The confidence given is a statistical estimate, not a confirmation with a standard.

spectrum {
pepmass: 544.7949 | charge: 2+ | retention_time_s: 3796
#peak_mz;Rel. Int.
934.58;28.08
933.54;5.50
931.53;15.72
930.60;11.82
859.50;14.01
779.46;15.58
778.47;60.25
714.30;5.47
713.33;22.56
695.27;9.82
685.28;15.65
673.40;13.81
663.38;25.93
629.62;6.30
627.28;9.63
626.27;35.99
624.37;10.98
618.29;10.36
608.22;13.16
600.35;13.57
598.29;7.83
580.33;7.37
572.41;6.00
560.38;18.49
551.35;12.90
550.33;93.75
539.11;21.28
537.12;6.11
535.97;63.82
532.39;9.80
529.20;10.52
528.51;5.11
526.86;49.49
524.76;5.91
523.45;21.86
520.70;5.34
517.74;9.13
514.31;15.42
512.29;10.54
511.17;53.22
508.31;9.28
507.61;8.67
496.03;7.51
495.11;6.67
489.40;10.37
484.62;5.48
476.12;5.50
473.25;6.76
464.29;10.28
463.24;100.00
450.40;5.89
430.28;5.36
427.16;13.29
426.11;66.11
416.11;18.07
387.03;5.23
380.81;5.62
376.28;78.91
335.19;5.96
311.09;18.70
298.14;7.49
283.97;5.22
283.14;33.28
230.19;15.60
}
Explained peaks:
376.28,y1 +K[+229.1629]
463.24,y2 +S
550.33,y3 +S
663.38,y4 +L
778.47,y5 +D
311.09,b2 +FY
426.11,b3 +D
539.11,b4 +L
626.27,b5 +S
713.33,b6 +S
608.22,b5-H2O
695.27,b6-H2O
283.14,a2
598.29,a5
685.28,a6
535.97,precursor-H2O^2
427.16,b3 13C
464.29,y2 13C
551.35,y3 13C
627.28,b5 13C
714.30,b6 13C
779.46,y5 13C
Candidate: FYDLSSK[+229.1629]
Reliability: 0.98
Molecular formula: C48[13C]4H78N9[15N]O15; Calculated monoisotopic mass: 1087.5753 Da; Cleavages seen: 5 of 6; Precursor neutral mass: 1087.575 Da

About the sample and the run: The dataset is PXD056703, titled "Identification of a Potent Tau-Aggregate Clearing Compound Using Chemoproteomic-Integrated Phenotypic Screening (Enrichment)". Taxonomy: Homo sapiens. Chemoproteomic target identification for a tau-aggregate clearing compound: SH-SY5Y cells were treated with photoaffinity/alkyne probe compounds with or without excess competitor compound, and probe-labelled proteins were enriched and quantified by TMT multiplexing. The study aims to find the protein targets (e.g. ER thioredoxin-domain proteins) that mediate tau aggregate clearance. Conditions of this sample: strain: SH-SY5Y; material: cell lysate; extract: streptavidin enrichment of probe-labelled proteins. Enzymatic digestion was performed using trypsin. Instrument used: Orbitrap Fusion Lumos. Fragmentation used: CID. The fragment scans are low resolution (about ±0.5 m/z).